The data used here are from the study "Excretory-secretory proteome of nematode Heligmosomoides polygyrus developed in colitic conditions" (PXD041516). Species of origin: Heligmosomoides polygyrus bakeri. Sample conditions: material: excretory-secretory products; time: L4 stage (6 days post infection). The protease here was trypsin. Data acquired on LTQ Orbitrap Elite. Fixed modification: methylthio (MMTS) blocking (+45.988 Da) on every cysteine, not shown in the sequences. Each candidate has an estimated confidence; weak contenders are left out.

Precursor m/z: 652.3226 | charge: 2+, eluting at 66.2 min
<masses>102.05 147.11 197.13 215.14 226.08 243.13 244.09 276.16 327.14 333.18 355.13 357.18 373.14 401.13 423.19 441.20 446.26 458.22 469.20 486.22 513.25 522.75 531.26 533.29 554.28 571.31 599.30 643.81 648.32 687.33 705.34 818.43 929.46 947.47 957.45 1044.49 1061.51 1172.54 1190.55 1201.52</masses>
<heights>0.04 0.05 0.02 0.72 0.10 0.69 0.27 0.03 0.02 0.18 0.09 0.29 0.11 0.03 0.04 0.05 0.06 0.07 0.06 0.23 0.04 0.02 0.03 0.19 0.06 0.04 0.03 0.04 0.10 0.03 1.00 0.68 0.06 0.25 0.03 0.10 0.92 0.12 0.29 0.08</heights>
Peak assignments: y1 147.11; y2 276.16; y3 333.18; y4 446.26; y5 533.29; y6 648.32; y7 705.34; y8 818.43; y9 947.47; y10 1061.51; y10(2+) 531.26; y11 1190.55; b2 243.13; b3 357.18; b4 486.22; b5 599.30; y7-18 687.33; y9-18 929.46; y10-17 1044.49; y10-17(2+) 522.75; y11-18 1172.54; b4-17 469.20; a2 215.14; a4 458.22; a5 571.31; precursor-17(2+) 643.81; imm. E 102.05
Rank 1: IENELGDSLGEK [0.99]
Mods: none
Matched intensity: 87%
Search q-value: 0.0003